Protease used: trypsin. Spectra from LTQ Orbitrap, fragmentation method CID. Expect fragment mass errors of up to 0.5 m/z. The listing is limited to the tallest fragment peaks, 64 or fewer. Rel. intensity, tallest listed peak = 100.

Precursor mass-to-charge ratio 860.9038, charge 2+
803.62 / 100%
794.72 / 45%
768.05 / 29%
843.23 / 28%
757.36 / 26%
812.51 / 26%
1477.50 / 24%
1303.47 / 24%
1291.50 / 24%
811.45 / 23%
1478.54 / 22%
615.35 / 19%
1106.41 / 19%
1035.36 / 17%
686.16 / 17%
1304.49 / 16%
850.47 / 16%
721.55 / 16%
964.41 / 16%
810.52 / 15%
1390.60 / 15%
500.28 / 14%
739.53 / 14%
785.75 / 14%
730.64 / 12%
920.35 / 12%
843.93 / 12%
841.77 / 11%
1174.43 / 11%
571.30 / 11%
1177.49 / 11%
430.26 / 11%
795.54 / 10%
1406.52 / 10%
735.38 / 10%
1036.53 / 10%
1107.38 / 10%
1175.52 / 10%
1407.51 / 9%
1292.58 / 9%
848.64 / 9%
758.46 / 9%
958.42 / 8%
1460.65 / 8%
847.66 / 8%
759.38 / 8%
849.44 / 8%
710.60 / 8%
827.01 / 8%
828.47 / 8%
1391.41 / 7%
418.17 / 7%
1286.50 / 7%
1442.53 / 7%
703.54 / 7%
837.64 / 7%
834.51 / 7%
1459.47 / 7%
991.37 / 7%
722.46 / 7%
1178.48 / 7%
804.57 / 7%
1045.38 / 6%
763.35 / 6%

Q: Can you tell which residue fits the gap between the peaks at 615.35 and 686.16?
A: Gap of 70.81 observed, consistent with residue mass 71.04 for alanine (A).

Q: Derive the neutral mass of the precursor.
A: The value is 1719.793 Da, the product of (m/z − 1.00728) and 2.

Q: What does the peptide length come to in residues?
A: Residue count: 17.

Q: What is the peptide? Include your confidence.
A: SVKDNAAANSSEESSKP
Confidence: 99%
Also possible: -

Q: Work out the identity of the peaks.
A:
- 418.17: y4
- 763.35: y7
- 850.47: y8
- 964.41: y9
- 1035.36: y10
- 1106.41: y11
- 1177.49: y12
- 1291.50: y13
- 1406.52: y14
- 768.05: y15++
- 430.26: b4
- 615.35: b6
- 686.16: b7
- 757.36: b8
- 958.42: b10
- 1045.38: b11
- 1174.43: b12
- 1303.47: b13
- 1390.60: b14
- 1477.50: b15
- 803.62: b16++
- 1286.50: b13-NH3
- 1459.47: b15-H2O
- 1460.65: b15-NH3
- 794.72: b16-H2O++ or b16-NH3++
- 758.46: b8 13C
- 1036.53: y10 13C
- 1107.38: y11 13C
- 1175.52: b12 13C
- 1178.48: y12 13C
- 1292.58: y13 13C
- 1304.49: b13 13C
- 1391.41: b14 13C
- 1407.51: y14 13C
- 1478.54: b15 13C

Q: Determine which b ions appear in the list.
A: b4, b6, b7, b8, b10, b11, b12, b13, b14, b15 and b16.